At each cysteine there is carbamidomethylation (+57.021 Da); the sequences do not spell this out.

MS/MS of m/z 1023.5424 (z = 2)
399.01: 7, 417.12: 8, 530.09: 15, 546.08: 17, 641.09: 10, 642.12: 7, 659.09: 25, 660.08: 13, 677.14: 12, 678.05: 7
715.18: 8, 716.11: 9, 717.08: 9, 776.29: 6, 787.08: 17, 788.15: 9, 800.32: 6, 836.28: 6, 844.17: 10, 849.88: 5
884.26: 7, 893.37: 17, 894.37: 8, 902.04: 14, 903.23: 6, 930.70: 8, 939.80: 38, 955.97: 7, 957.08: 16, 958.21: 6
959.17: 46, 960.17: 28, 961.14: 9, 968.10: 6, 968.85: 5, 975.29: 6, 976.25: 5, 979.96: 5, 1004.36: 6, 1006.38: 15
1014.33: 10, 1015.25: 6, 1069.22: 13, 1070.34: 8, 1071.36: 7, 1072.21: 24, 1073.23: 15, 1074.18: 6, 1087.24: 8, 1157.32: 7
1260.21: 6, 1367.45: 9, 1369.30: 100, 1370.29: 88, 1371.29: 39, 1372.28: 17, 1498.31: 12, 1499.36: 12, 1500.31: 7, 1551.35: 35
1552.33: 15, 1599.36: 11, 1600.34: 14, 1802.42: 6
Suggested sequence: FLSVTEPSLLGDAGELEIR, 99%
PTMs: none
Chemical formula: C91H148N22O31
Error: +1.1 ppm
Intensity explained: 58%
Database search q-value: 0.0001
Fragment ions: 417.12 is y3, 530.09 is y4, 659.09 is y5, 716.11 is y6, 787.08 is y7, 902.04 is y8, 959.17 is y9, 1072.21 is y10, 1369.30 is y13, 1599.36 is y15, 800.32 is y15++, 849.88 is y16++, 893.37 is y17++, 677.14 is b6, 1087.24 is b10, 399.01 is y3-H2O, 641.09 is y5-H2O, 1069.22 is b10-H2O, 1498.31 is y14 or b15-H2O, 1014.33 is precursor-H2O++, 660.08 is y5 isotope, 678.05 is b6 isotope, 788.15 is y7 isotope, 903.23 is y8 isotope, 960.17 is y9 isotope, 1070.34 is b10-H2O isotope, 1073.23 is y10 isotope, 1370.29 is y13 isotope

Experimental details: Proteins were proteolysed with trypsin. The peptide ions were fragmented by CID. Low-resolution MS/MS; allow 0.5 m/z on fragment masses.